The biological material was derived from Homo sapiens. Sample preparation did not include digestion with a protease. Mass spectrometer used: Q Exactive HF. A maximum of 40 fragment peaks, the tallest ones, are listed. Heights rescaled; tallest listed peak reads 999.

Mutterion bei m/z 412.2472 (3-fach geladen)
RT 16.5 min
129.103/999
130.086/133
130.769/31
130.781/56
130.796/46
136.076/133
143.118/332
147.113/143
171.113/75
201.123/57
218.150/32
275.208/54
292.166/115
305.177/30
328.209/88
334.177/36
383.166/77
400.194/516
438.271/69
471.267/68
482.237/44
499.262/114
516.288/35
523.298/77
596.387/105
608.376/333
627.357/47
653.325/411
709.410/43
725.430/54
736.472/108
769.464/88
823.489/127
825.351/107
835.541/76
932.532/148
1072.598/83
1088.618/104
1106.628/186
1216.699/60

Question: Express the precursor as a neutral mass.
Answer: With 1.00728 as the proton mass, (m/z − 1.00728) × 3 = 1233.720 Da.

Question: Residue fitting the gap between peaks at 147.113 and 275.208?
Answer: A residue mass of 128.095, that of lysine (K), matches the observed gap of 128.095.

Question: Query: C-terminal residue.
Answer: Lysine (K).

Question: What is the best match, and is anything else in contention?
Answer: QRDVKGLYKK, probability 99%

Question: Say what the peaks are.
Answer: y1-H2O at 129.103, y1-NH3 at 130.086, immonium Y at 136.076, y1 at 147.113, y2 at 275.208, b5-H2O++ at 305.177, b6-NH3++ at 334.177, b3-NH3 at 383.166, b3 at 400.194, y3 at 438.271, a4 at 471.267, b4-NH3 at 482.237, b4 at 499.262, y5 at 608.376, b5 at 627.357, y6 at 736.472, y7 at 835.541, b9 at 1088.618

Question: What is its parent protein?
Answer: Bifunctional 3'-phosphoadenosine 5'-phosphosulfate synthase 1 (PAPSS1, O43252), residues 167 to 176.

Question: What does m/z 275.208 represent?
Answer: Ion: y2. m/z: 275.208. Corresponds to the last 2 residues (KK), charge 1+.

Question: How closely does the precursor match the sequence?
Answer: The calculated m/z comes out at 412.2471, for an error of +0.3 ppm.

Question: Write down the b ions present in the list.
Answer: b3, b4, b5 and b9.